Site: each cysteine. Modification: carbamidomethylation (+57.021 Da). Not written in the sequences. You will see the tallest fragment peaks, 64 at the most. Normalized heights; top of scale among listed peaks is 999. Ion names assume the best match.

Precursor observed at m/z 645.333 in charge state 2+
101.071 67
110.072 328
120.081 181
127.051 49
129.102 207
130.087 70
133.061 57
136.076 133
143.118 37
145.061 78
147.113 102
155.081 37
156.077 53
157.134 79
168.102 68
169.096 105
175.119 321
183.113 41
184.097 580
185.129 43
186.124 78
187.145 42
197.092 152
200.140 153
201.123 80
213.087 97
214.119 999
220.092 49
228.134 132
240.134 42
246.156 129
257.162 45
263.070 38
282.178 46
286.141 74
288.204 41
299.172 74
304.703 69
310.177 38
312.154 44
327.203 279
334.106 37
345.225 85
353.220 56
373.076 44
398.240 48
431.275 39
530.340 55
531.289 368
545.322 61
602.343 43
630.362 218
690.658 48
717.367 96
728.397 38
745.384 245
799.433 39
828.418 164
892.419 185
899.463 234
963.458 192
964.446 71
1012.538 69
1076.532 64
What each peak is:
mz,ion
157.13,LA-CO internal
175.12,y1
185.13,LA internal
186.12,a2
197.09,b2-NH3
200.14,NL-CO internal
214.12,b2
228.13,NL internal
246.16,y2
263.07,M(ox)D internal
286.14,GK(succ) internal
299.17,NLA internal
310.18,b3-NH3
327.20,b3
334.11,AM(ox)D internal
398.24,b4
531.29,y4
630.36,y5
745.38,y6
828.42,y7-CH4SO
892.42,y7
899.46,y8-CH4SO
963.46,y8
1012.54,y9-CH4SO
1076.53,y9
Top hit: VNLAM(ox)DVGK(succ)AR
ID confidence: highly likely
Alternatives: none in contention
Modifications: oxidation on M5 and succinylation on K9 | Monoisotopic mass: 1288.6445 Da | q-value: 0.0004 | Measured neutral mass: 1288.651 Da

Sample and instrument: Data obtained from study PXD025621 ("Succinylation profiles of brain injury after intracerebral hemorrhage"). Sample source (organism): Mus musculus. Protease for the digest: trypsin. Spectra were acquired by HCD fragmentation; the instrument was Q Exactive HF.